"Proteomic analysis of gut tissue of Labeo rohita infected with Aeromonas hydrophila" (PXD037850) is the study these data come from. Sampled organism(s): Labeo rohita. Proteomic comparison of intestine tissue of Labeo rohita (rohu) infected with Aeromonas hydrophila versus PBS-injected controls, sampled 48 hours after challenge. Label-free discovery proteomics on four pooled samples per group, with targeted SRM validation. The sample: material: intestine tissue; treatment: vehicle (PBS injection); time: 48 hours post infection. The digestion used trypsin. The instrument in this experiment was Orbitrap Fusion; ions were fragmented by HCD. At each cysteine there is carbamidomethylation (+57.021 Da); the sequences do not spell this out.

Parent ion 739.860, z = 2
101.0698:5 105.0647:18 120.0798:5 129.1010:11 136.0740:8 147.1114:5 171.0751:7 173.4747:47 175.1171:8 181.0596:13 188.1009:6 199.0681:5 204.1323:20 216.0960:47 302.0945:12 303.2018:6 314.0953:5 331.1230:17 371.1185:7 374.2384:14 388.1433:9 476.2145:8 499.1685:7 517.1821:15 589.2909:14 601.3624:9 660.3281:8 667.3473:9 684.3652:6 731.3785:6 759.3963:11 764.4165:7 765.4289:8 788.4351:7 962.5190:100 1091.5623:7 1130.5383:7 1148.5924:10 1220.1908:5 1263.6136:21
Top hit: SQDGEPTYNIAVGK
Match confidence: firm, 99%
Other possibilities: none
Modified residues: none | Elemental formula: C63H99N17O24 | Monoisotopic mass: 1477.7049 Da | Matched intensity: 69% | Backbone bonds with an ion: 10 of 13 | Stretches of unproven order: S1-Q2, P6-T7, N9-I10
Peaks accounted for: 101.0698 immonium Q | 129.1010 y1-18 | 136.0740 immonium Y | 147.1114 y1 | 188.1009 a2 | 199.0681 b2-17 | 204.1323 y2 | 216.0960 b2 | 302.0945 int DGE | 303.2018 y3 | 314.0953 b3-17 | 331.1230 b3 | 371.1185 b4-17 | 374.2384 y4 | 388.1433 b4 | 499.1685 b5-18 | 517.1821 b5 | 589.2909 int PTYNI | 601.3624 y6 | 660.3281 int PTYNIA | 764.4165 y7 | 962.5190 y9 | 1091.5623 y10 | 1148.5924 y11 | 1263.6136 y12